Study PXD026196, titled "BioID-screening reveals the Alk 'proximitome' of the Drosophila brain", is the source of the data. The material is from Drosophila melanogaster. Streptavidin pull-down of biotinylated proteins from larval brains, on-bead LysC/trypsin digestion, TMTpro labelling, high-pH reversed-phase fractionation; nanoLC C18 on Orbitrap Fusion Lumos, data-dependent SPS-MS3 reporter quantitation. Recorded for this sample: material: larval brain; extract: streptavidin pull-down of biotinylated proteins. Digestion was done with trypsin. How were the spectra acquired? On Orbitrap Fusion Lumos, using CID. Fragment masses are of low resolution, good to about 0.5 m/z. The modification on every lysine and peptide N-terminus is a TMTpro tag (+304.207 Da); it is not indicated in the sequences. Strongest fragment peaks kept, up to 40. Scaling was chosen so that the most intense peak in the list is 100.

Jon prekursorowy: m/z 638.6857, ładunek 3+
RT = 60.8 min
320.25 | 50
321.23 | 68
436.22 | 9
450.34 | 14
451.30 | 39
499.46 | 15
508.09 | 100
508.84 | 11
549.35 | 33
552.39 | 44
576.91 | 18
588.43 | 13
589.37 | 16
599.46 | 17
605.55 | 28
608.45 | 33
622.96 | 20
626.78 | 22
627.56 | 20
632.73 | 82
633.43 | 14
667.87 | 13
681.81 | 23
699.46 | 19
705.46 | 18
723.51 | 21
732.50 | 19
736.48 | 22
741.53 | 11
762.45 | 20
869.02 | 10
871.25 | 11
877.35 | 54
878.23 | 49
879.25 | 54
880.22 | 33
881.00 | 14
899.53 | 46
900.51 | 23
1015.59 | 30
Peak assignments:
b5^2	450.34
y1	451.30
y6^2	508.09
y2	588.43
b3	589.37
p-H2O^3	632.73
b10-H2O^2	723.51
b10^2	732.50
b4	736.48
b5	899.53
b5 M+1	900.51
y6	1015.59
Best hit: GINFYPESNHK
Probability correct: 0.95
Close rivals: none in contention
PTMs: only the fixed ones
Molecular formula: C75[13C]14H134N18[15N]4O24
Precursor mass error: +3.1 ppm
Backbone bonds with an ion: 5 of 10
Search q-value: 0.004
From protein: Kazachoc, isoform G (kcc, A0A0B4LGD3)
Residues: 789-799
Measured neutral mass: 1913.035 Da
Stretches of unproven order: G1-N3, P6-N9